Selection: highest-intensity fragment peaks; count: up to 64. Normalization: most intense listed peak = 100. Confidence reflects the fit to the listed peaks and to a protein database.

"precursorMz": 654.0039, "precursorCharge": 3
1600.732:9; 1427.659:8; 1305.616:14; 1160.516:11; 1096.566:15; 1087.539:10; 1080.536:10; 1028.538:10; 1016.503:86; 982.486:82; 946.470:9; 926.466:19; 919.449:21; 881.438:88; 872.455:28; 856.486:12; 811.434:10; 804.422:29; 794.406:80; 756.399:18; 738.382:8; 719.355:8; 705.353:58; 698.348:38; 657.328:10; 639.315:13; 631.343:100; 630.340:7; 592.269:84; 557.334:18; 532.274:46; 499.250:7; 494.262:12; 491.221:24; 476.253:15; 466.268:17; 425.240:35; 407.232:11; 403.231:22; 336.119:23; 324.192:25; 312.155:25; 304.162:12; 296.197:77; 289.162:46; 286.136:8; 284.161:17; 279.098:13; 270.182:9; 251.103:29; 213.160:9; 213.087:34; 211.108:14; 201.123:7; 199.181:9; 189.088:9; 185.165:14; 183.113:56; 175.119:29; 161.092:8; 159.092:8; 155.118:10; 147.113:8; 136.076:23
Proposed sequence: TSLSQIGSVAPDVITSDNR
Reliability: 0.99
Modified residues: none | Molecular formula: C81H138N24O32 | Calculated monoisotopic mass: 1958.9909 Da | Precursor mass error: -0.5 ppm | Protein: Uncharacterized protein (SMACR_08935, A0A8S8ZPW9) | Location: 130-148 | Species: Sordaria macrospora | Neutral mass: 1958.990 Da
Peak assignments:
y_9: 1016.503
y_5: 592.269
y_6: 705.353
y_2: 289.162
int. PDVI: 425.240
y_1: 175.119
y_7: 804.422
int. PDV: 312.155
y_4: 491.221
y_8: 919.449
b_3-H2O: 284.161
y_13-NH3 2+: 657.328
y_10: 1087.539
b_2: 189.088
a_2: 161.092
b_5-H2O: 499.250

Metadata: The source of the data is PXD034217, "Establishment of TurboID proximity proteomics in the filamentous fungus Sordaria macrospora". organism=Sordaria macrospora. Proteolysis was carried out with trypsin. What were the spectra measured on? Q Exactive HF. These are deconvoluted peaks, so an ion of higher charge, the precursor included, can appear at its 1+ m/z.